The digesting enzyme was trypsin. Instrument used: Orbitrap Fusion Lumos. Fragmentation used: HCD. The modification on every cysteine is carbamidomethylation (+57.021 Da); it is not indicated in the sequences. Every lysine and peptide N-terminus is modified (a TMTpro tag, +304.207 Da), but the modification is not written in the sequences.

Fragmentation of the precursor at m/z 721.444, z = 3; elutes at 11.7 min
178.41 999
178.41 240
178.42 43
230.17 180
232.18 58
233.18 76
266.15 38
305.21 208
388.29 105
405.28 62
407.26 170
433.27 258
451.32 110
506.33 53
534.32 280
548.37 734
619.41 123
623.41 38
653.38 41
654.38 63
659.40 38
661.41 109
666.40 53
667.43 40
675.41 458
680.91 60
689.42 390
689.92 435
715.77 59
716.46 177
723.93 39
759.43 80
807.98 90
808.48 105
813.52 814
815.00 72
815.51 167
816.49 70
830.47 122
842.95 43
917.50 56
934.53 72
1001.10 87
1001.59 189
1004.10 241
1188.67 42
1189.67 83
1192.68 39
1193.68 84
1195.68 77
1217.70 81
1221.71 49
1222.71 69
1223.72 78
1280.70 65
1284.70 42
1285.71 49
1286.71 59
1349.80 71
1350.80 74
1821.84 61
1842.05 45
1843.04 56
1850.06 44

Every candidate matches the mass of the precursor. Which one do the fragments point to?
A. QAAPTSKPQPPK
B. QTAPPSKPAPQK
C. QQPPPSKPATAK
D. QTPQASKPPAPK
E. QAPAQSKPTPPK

Answer: D
Compare the matched b and y ions: 4 for A, 4 for B, 3 for C, 17 for D and 4 for E.

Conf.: very strong
Peak annotations: 266.15 is int PPA, 305.21 is whole tag, 405.28 is a1, 407.26 is y5 2+, 433.27 is b1, 451.32 is y1, 506.33 is a2, 534.32 is b2, 548.37 is y2, 619.41 is y3, 623.41 is y6 2+, 666.40 is b7-H2O 2+, 675.41 is b7 2+, 715.77 is prec-NH3 3+, 716.46 is y4, 723.93 is b8 2+, 759.43 is b4, 807.98 is b10 2+, 808.48 is b10 2+ 13C, 813.52 is y5, 815.00 is y10 2+, 816.49 is int PQASK, 830.47 is b5, 917.50 is b6, 1349.80 is b7, 1350.80 is b7 13C